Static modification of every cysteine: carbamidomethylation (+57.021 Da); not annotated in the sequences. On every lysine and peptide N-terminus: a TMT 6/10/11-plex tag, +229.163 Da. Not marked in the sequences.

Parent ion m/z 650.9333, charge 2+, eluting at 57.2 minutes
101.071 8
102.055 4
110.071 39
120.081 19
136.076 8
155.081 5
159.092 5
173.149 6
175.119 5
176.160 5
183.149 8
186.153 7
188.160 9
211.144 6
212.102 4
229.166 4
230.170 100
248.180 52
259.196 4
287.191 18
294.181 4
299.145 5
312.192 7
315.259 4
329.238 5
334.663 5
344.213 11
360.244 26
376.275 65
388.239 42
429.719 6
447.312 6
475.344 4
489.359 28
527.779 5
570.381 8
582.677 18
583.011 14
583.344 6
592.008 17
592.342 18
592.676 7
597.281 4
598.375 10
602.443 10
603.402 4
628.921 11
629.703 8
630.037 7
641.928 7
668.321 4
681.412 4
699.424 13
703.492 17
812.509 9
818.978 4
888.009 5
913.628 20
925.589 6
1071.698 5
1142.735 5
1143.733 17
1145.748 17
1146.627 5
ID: GTPITILK
Estimated probability: 0.99
Modifications: only the fixed ones; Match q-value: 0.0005; Protein match: Scinderin like a (scinla, A0A669CPR6); Position in protein: 654-661; Measured neutral mass: 1299.852 Da; Order not fixed by the main ion series: P3-I4
Annotation:
- 230.170: cleaved tag
- 376.275: y1+
- 388.239: b2+
- 489.359: y2+
- 360.244: a2+
- 913.628: y6+
- 287.191: b1+
- 703.492: y4+
- 699.424: b5+
- 602.443: y3+
- 598.375: b4+
- 812.509: b6+
- 570.381: a4+
- 312.192: int TPI
- 641.928: precursor-H2O++
- 925.589: b7+
- 294.181: int TPI-H2O
- 259.196: a1+
- 681.412: b5-H2O+

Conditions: The biological material was derived from Oreochromis niloticus niloticus. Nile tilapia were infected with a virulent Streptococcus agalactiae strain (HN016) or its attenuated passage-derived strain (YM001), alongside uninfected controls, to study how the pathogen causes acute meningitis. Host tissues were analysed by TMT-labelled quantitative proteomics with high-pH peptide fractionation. The sample: fraction: 10. Protein cleavage by trypsin. Fragment spectra were generated by HCD and measured on Q Exactive.